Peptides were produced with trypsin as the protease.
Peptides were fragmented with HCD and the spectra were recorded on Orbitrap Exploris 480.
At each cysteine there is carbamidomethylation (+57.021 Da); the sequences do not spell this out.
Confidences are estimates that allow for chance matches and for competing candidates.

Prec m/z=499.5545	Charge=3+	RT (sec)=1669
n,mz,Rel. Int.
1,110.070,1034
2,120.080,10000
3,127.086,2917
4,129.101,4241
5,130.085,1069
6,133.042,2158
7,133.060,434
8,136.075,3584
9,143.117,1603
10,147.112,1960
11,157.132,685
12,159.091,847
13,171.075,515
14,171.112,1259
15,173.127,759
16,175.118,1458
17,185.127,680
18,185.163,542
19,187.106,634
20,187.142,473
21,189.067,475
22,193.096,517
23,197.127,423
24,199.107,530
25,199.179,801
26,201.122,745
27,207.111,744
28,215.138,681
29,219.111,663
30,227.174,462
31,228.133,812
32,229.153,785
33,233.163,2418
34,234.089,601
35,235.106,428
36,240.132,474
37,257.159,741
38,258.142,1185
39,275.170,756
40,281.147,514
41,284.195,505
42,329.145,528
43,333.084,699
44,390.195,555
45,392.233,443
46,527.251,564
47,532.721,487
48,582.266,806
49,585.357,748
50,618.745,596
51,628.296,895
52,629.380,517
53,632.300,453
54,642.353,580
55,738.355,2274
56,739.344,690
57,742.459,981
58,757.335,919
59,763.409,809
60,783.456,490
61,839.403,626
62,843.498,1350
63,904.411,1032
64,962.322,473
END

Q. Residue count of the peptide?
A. 12 residues in total.

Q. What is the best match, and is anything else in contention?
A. LFGDCFETHDQK (0.99)

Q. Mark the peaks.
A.
- immonium F, 120.080
- y1-18, 129.101
- a2, 233.163
- immonium C(cam), 133.042
- y1, 147.112
- y2-17, 258.142
- y1-17, 130.085
- immonium H, 110.070
- y7, 904.411
- y6, 757.335
- y5, 628.296
- y2, 275.170
- y2-18, 257.159
- GDC internal, 333.084
- y10(2+), 618.745
- y4, 527.251
- y3, 390.195
- y8(2+), 532.721

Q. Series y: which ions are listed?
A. y1, y2, y3, y4, y5, y6, y7, y8 and y10.